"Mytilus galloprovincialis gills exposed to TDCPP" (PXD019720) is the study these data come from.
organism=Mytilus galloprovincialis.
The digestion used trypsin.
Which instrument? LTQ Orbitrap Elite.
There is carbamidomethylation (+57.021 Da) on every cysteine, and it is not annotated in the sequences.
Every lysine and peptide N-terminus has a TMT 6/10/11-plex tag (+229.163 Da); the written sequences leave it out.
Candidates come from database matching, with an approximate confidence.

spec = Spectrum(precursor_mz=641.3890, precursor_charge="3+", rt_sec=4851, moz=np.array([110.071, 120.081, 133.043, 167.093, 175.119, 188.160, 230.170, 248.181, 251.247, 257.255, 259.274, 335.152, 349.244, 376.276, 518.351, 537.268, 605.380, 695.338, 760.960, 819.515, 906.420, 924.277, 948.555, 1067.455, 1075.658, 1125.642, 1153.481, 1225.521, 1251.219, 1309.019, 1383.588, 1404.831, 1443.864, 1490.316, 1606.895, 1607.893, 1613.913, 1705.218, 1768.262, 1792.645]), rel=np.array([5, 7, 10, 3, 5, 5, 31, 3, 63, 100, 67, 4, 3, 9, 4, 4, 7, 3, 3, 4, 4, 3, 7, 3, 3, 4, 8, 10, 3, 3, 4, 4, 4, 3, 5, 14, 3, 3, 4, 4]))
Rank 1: SNSKVETLSAAK
Est. probability: 90%
Other contenders: n/a
Modified residues: only the fixed ones | Formula: C75[13C]12H151N18[15N]3O26 | Calculated mass: 1921.1453 Da | Matched intensity: 14% | Backbone bonds with an ion: 5 of 11 | Neutral mass: 1921.145 Da | Order not shown by the fragments: S1-V5, T7-L8
Fragment assignments: 230.170 is whole tag, 376.276 is y1, 518.351 is y3, 605.380 is y4, 819.515 is y6, 948.555 is y7